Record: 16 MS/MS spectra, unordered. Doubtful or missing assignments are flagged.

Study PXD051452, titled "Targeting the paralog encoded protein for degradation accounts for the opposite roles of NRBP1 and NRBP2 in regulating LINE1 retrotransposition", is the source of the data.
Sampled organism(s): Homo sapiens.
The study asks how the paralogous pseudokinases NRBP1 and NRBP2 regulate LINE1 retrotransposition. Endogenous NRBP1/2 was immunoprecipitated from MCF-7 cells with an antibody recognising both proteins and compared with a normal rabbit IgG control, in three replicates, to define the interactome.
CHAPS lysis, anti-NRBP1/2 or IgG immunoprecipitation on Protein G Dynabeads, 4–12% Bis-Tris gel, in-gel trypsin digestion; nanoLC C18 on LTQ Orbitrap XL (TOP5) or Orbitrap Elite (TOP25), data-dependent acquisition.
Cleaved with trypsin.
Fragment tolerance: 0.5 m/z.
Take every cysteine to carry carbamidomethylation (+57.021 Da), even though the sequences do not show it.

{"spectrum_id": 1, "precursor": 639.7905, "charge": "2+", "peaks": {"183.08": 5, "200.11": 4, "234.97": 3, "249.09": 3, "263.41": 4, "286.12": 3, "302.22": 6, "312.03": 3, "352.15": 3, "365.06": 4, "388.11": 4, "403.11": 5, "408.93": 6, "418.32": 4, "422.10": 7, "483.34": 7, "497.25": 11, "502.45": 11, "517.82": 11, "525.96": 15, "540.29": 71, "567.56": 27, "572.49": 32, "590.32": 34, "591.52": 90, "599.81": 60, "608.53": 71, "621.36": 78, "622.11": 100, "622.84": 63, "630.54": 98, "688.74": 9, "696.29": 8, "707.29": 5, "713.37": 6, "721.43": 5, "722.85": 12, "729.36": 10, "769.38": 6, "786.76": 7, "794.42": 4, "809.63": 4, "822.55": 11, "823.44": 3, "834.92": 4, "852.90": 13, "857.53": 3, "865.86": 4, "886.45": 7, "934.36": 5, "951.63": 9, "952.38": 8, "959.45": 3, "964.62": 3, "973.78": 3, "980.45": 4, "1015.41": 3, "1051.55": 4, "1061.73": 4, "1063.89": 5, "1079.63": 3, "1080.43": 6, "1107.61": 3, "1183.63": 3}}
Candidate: AQKEDDVACSR, firm
Fragment matches: 822.55 [y7] | 951.63 [y8] | 1079.63 [y9] | 540.29 [y9 2+] | 200.11 [b2] | 572.49 [b5] | 857.53 [b8] | 1061.73 [y9-H2O] | 769.38 [b7-NH3] | 630.54 [p-H2O 2+] | 823.44 [y7 13C]

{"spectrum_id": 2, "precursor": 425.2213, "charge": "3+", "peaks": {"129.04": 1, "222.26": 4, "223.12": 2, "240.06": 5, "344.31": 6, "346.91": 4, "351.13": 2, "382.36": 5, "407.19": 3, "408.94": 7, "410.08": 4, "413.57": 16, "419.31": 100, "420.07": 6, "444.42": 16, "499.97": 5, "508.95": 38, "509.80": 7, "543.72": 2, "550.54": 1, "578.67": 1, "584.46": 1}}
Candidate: EKEAENERLR, firm
Fragment matches: 344.31 [y5 2+] | 408.94 [y6 2+] | 508.95 [y8 2+] | 382.36 [y9 3+] | 499.97 [y8-H2O 2+] | 240.06 [b2-H2O] | 444.42 [y3 or y7 2+] | 419.31 [p-H2O 3+]

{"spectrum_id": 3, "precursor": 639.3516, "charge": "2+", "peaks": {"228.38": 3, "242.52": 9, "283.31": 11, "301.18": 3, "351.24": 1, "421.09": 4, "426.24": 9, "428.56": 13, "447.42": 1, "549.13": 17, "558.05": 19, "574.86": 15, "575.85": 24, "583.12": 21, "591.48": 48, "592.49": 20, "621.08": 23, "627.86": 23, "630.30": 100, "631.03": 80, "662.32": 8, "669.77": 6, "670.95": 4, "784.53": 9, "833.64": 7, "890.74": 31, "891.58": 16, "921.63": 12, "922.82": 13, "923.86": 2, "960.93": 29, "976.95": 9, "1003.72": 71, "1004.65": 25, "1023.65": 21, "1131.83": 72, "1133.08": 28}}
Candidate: AREAYNQGLKK, firm
Fragment matches: 426.24 [y7 2+] | 921.63 [y8] | 228.38 [b2] | 591.48 [b5] | 890.74 [b8] | 1003.72 [b9] | 1131.83 [b10] | 669.77 [y6-H2O] | 428.56 [b4 or y4-NH3] | 630.30 [p-H2O 2+] | 592.49 [b5 13C] | 891.58 [b8 13C] | 1004.65 [b9 13C]

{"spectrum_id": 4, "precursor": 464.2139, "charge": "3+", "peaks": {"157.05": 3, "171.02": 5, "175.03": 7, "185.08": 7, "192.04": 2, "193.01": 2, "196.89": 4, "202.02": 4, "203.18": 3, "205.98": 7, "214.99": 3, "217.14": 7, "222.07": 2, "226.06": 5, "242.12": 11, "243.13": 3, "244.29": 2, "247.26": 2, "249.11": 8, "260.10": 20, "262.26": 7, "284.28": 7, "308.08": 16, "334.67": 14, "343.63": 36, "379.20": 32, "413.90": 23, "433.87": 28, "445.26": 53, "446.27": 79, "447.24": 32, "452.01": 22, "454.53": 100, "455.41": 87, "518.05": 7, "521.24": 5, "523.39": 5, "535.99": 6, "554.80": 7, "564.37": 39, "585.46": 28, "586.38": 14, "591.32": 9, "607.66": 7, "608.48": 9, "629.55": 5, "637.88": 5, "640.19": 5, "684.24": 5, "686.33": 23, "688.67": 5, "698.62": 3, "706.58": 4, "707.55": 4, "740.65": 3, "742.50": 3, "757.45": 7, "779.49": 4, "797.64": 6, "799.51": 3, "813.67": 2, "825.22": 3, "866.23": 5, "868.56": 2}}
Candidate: (-17.03)-QAESVMQDLGSSR, fair
Fragment matches: 262.26 [y2] | 260.10 [y5 2+] | 757.45 [b7] | 379.20 [b7 2+]

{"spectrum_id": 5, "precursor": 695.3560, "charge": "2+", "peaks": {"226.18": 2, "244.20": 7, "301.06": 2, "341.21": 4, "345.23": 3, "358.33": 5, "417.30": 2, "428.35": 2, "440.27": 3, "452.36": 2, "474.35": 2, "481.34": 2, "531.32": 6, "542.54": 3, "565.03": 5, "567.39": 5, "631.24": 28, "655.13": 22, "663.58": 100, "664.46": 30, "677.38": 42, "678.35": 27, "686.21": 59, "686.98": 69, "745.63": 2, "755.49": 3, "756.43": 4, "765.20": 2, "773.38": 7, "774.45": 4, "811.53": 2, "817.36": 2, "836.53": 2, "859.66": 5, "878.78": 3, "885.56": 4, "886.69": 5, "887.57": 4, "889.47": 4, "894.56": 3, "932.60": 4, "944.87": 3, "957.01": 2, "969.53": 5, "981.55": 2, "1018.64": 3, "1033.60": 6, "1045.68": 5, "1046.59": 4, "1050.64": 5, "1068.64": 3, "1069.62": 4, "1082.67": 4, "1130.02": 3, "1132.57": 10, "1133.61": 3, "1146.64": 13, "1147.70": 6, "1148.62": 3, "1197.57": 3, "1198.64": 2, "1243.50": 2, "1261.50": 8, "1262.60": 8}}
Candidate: KEVM(+15.99)LQNGETPK, firm
Fragment matches: 244.20 [y2] | 345.23 [y3] | 474.35 [y4] | 531.32 [y5] | 773.38 [y7] | 1033.60 [y9] | 1132.57 [y10] | 631.24 [y11 2+] | 745.63 [b6] | 859.66 [b7] | 1045.68 [b9] | 1146.64 [b10] | 226.18 [y2-H2O] | 755.49 [y7-H2O] | 756.43 [y7-NH3] | 686.21 [p-H2O 2+] | 774.45 [y7 13C] | 1046.59 [b9 13C] | 1133.61 [y10 13C] | 1147.70 [b10 13C]

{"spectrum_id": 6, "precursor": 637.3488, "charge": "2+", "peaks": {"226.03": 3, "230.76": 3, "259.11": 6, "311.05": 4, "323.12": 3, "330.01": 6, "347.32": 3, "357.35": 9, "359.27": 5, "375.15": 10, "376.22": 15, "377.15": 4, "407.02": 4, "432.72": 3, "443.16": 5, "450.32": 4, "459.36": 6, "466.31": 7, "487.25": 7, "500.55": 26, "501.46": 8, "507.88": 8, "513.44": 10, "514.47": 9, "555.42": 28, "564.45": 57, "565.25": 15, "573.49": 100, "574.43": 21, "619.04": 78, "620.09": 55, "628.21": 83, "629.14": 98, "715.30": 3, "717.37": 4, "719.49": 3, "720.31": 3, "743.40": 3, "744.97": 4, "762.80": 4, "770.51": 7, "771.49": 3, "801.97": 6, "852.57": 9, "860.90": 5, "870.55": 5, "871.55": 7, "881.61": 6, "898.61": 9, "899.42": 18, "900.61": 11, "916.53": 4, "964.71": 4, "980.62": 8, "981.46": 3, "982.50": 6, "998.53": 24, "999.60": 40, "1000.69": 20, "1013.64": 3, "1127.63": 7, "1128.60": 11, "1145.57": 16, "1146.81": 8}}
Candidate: KFVEEQHTKK, firm
Fragment matches: 376.22 [y3] | 513.44 [y4] | 770.51 [y6] | 899.42 [y7] | 998.53 [y8] | 1145.57 [y9] | 573.49 [y9 2+] | 375.15 [b3] | 898.61 [b7] | 999.60 [b8] | 359.27 [y3-NH3] | 980.62 [y8-H2O] | 1128.60 [y9-NH3] | 259.11 [b2-NH3] | 357.35 [b3-H2O] | 487.25 [b4-NH3] | 743.40 [b6-H2O] | 982.50 [b8-NH3] | 347.32 [a3] | 564.45 [b9 2+ or y9-H2O 2+] | 628.21 [p-H2O 2+] | 629.14 [p-NH3 2+] | 377.15 [y3 13C] | 771.49 [y6 13C] | 900.61 [y7 13C] | 1000.69 [b8 13C]

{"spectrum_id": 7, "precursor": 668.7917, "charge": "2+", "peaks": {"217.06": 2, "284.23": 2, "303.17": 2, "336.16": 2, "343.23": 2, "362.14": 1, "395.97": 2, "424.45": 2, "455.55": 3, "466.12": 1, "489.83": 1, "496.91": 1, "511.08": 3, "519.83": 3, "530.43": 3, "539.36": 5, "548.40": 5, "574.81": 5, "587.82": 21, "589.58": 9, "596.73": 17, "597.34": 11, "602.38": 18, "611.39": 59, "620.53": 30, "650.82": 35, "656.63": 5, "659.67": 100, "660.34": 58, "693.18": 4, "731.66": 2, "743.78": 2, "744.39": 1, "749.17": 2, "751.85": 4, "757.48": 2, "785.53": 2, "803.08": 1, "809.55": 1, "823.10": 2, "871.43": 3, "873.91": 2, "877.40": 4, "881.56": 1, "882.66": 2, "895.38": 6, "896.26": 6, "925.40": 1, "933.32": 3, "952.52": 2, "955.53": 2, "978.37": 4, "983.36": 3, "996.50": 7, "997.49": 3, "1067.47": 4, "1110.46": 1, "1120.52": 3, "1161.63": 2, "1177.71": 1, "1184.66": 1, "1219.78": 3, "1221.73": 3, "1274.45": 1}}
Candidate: GSPVTSDDSHHTP, firm
Fragment matches: 217.06 [y2] | 693.18 [y6] | 895.38 [y8] | 996.50 [y9] | 548.40 [y10 2+] | 596.73 [y11 2+] | 983.36 [b10] | 1120.52 [b11] | 1221.73 [b12] | 611.39 [b12 2+] | 336.16 [y3-H2O] | 877.40 [y8-H2O] | 978.37 [y9-H2O] | 587.82 [y11-H2O 2+] | 602.38 [b12-H2O 2+] | 659.67 [p-H2O 2+] | 997.49 [y9 13C]

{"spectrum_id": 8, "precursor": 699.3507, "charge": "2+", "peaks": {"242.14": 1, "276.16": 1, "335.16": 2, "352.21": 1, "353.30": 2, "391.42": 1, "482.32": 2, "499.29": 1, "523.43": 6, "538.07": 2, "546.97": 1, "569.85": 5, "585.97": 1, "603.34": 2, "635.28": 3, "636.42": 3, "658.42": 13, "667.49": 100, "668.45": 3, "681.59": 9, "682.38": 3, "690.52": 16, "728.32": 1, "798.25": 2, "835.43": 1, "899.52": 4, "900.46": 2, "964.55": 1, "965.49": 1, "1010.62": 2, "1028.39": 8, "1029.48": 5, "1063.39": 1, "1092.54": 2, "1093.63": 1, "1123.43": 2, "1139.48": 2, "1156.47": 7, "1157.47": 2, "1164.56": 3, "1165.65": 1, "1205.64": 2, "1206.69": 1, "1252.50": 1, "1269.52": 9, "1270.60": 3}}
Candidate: KLQETQM(+15.99)STTSK, firm
Fragment matches: 335.16 [y3] | 899.52 [y8] | 1028.39 [y9] | 1156.47 [y10] | 1269.52 [y11] | 635.28 [y11 2+] | 728.32 [b6] | 1164.56 [b10] | 569.85 [y10-H2O 2+] | 482.32 [b4-NH3] | 690.52 [p-H2O 2+] | 900.46 [y8 13C] | 1029.48 [y9 13C] | 1157.47 [y10 13C] | 1165.65 [b10 13C] | 1270.60 [y11 13C]

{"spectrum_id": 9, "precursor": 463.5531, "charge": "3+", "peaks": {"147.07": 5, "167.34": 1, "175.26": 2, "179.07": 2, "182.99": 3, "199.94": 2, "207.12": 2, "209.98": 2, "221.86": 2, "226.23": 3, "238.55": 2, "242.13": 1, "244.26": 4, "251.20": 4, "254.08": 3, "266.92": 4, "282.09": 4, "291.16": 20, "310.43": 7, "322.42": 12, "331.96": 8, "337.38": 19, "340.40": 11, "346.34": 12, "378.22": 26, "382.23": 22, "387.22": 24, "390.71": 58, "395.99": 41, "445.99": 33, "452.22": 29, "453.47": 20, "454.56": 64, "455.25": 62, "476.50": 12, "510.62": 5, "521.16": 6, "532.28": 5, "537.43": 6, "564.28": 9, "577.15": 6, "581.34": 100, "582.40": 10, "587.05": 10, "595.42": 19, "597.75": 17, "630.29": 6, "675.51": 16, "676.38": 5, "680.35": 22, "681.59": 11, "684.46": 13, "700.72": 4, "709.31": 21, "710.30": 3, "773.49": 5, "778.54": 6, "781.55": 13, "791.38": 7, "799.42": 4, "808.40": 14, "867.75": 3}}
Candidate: (-17.03)-QNEEPVFSKDGR, firm
Fragment matches: 709.31 [y6] | 808.40 [y7] | 453.47 [y8 2+] | 226.23 [b2] | 581.34 [b5] | 680.35 [b6] | 346.34 [y6-H2O 2+] | 564.28 [b5-NH3] | 331.96 [b6-H2O 2+] | 710.30 [y6 13C]

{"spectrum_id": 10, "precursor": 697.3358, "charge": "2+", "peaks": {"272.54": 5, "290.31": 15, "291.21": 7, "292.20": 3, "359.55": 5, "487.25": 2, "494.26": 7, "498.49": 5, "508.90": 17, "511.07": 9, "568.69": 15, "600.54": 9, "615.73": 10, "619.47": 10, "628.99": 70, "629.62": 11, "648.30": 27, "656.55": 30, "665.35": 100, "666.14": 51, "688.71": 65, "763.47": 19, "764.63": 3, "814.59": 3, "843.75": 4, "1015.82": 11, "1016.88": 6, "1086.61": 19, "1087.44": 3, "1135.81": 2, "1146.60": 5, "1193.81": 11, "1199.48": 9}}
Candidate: HGLAHDEM(+15.99)KSPR, firm
Fragment matches: 272.54 [y2] | 359.55 [y3] | 763.47 [y6] | 1015.82 [y8] | 1086.61 [y9] | 600.54 [y10 2+] | 628.99 [y11 2+] | 290.31 [b3-H2O] | 498.49 [b5-H2O] | 688.71 [p-H2O 2+] | 764.63 [y6 13C] | 1016.88 [y8 13C] | 1087.44 [y9 13C]

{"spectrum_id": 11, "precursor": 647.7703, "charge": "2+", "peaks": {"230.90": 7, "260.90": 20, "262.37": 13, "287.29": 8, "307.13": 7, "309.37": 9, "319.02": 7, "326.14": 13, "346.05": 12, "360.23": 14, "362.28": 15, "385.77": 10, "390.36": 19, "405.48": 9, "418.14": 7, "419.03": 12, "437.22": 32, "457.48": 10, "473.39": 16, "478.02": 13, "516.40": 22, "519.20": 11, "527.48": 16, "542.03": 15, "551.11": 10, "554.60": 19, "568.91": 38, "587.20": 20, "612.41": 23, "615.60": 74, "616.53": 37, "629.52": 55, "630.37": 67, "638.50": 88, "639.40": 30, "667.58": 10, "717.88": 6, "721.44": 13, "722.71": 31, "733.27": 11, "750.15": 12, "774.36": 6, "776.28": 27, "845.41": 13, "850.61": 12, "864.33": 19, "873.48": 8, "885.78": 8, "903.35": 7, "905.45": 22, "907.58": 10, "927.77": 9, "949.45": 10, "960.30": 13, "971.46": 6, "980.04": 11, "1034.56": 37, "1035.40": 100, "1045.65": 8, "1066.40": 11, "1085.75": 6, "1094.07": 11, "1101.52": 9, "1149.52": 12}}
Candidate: LM(+15.99)EEGDM(+15.99)FYK, good
Fragment matches: 457.48 [y3] | 360.23 [y5 2+] | 776.28 [y6] | 905.45 [y7] | 1034.56 [y8] | 390.36 [b3] | 519.20 [b4] | 362.28 [a3] | 638.50 [p-H2O 2+]

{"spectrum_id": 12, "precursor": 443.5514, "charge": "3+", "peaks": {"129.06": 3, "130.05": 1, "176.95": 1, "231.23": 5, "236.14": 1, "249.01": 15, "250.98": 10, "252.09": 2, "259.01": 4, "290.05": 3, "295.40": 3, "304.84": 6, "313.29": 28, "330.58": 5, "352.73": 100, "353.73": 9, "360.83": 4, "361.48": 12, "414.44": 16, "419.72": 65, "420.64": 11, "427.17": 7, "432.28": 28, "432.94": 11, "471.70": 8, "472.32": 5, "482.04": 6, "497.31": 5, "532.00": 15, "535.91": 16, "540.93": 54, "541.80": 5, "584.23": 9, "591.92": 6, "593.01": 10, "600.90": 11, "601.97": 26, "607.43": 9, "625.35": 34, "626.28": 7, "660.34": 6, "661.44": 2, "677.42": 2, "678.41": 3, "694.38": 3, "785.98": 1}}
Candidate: QLMETTTEFTK, tentative
Fragment matches: 625.35 [y5] | 313.29 [y5 2+] | 414.44 [y7 2+] | 600.90 [y10 2+] | 352.73 [b6 2+] | 540.93 [b9 2+] | 129.06 [y1-H2O] | 231.23 [y2-NH3] | 626.28 [y5 13C]

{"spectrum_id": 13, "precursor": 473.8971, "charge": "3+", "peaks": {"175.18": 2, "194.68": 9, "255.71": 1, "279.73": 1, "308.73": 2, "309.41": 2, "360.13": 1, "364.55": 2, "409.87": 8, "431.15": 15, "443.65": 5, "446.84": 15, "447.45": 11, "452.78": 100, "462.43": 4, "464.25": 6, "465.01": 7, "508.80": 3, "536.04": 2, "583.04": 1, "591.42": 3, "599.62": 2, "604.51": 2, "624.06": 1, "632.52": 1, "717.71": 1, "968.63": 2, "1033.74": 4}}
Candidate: (+42.01)-MADSSGQQGKGRR, good
Fragment matches: 175.18 [y1] | 194.68 [y3 2+] | 447.45 [b4] | 591.42 [b6] | 452.78 [b9 2+]

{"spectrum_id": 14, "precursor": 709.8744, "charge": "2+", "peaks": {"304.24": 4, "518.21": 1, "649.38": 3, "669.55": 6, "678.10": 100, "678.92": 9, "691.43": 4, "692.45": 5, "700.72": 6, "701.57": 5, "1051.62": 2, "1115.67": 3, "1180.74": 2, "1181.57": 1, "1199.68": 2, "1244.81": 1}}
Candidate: RKEIM(+15.99)AQLEER, tentative
Fragment matches: 304.24 [y2] | 1115.67 [b9]

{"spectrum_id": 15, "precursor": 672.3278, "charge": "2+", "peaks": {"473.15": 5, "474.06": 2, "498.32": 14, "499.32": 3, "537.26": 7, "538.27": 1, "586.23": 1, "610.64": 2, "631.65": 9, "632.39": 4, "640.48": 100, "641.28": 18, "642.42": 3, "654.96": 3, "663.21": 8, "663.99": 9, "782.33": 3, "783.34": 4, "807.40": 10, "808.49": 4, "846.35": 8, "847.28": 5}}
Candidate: IIRDHGDM(+15.99)TNR, tentative
Fragment matches: 537.26 [y4] | 846.35 [y7] | 498.32 [b4] | 807.40 [b7] | 663.21 [p-H2O 2+] | 499.32 [b4 13C] | 538.27 [y4 13C] | 808.49 [b7 13C] | 847.28 [y7 13C]

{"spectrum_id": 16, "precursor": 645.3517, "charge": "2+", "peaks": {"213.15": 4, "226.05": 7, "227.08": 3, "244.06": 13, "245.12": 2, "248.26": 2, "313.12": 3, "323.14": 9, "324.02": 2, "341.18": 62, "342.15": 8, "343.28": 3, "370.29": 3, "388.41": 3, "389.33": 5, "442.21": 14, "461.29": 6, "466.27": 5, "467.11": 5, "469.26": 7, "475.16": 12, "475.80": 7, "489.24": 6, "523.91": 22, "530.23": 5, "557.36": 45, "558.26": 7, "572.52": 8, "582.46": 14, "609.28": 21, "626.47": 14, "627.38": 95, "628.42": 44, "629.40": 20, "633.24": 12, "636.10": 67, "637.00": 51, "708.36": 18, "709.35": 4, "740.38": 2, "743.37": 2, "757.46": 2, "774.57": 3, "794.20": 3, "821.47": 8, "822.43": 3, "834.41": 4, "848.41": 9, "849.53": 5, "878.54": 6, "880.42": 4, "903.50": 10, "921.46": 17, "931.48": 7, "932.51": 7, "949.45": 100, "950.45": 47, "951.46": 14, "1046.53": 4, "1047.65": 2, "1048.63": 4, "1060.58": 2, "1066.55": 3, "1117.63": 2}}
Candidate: LGRDHELGAPPK, firm
Fragment matches: 244.06 [y2] | 341.18 [y3] | 469.26 [y5] | 582.46 [y6] | 848.41 [y8] | 442.21 [b4] | 708.36 [b6] | 821.47 [b7] | 878.54 [b8] | 949.45 [b9] | 475.16 [b9 2+] | 1046.53 [b10] | 523.91 [b10 2+] | 572.52 [b11 2+] | 323.14 [y3-H2O] | 931.48 [b9-H2O] | 921.46 [a9] | 636.10 [p-H2O 2+] | 709.35 [b6 13C] | 822.43 [b7 13C] | 849.53 [y8 13C] | 950.45 [b9 13C] | 1047.65 [b10 13C]